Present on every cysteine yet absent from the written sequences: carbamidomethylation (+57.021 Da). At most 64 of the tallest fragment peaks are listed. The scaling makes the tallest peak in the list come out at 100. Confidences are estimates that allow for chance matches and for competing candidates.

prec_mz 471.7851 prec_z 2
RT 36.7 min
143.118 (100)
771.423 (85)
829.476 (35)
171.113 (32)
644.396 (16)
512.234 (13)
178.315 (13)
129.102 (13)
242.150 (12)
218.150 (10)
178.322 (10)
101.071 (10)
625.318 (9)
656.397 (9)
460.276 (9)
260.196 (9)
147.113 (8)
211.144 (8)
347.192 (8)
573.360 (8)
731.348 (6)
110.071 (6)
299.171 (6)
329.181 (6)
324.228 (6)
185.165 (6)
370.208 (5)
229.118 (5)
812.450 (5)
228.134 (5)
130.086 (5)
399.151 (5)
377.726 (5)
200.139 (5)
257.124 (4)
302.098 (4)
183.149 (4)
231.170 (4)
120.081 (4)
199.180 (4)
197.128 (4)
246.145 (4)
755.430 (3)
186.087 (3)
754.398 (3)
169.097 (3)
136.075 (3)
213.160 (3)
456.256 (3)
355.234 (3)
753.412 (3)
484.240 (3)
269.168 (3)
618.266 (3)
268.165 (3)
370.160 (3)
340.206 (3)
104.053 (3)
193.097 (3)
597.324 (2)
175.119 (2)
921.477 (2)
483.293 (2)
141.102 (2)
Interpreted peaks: 147.113: y1, 218.150: y2, 347.192: y3, 460.276: y4, 573.360: y5, 644.396: y6, 829.476: y8, 171.113: b2, 299.171: b3, 370.208: b4, 483.293: b5, 129.102: y1-18, 130.086: y1-17, 200.139: y2-18, 329.181: y3-18, 755.430: y7-17, 377.726: y7-18^2, 812.450: y8-17, 143.118: a2, 186.087: internal-GQ, 257.124: internal-GQA, 101.071: imm Q
Top hit: IGQALIEAK (confidence 70%) / IGQALLEAK (confidence 30%)
The I/L forms fit the peaks equally well.
Precursor neutral mass: 941.556 Da

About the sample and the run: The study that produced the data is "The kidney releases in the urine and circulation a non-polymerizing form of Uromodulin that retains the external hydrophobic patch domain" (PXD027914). Sample details: organism: Homo sapiens; method: Orbitrap Fusion Lumos, trypsin digest, EThcD. Digestion enzyme: trypsin. Note that fragmentation was by HCD.